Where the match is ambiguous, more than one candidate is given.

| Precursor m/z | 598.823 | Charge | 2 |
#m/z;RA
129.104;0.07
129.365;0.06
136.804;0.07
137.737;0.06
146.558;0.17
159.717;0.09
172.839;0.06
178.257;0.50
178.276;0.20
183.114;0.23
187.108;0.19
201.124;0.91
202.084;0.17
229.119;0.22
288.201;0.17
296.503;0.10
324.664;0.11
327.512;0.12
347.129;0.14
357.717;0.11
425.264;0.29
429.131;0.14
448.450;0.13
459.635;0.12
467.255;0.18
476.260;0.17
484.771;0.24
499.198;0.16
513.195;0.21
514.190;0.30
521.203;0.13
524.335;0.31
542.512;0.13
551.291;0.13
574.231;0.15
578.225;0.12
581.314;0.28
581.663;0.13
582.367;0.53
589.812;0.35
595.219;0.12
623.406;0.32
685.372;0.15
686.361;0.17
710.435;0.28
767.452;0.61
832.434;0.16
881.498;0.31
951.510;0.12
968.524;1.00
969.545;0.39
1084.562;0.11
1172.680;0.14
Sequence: EVSNGSVVHRL
Confidence: 0.99
Alternative assignments: n/a
Modifications: none
Calculated mass: 1195.6309 Da
Matched intensity: 48%
Backbone bonds with an ion: 8 of 10
Protein's organism: Homo sapiens
Precursor neutral mass: 1195.631 Da
Order taken from the database: E1-V2, R10-L11
Labelled peaks:
mz,ion
968.524,y9
201.124,a2
767.452,y7
589.812,prec-H2O^2
623.406,y5
881.498,y8
524.335,y4
425.264,y3
710.435,y6
484.771,y9^2
229.119,b2
187.108,VS internal
288.201,y2
202.084,SN internal
476.260,y9-NH3^2
951.510,y9-NH3

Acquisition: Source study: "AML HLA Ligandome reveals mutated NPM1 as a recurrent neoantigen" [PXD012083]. Sampled organism(s): Homo sapiens. Sample conditions: clinical group: acute myeloid leukemia; extract: HLA-bound peptides (immunoprecipitation). Protease digestion: not performed. Fragmentation mode: HCD.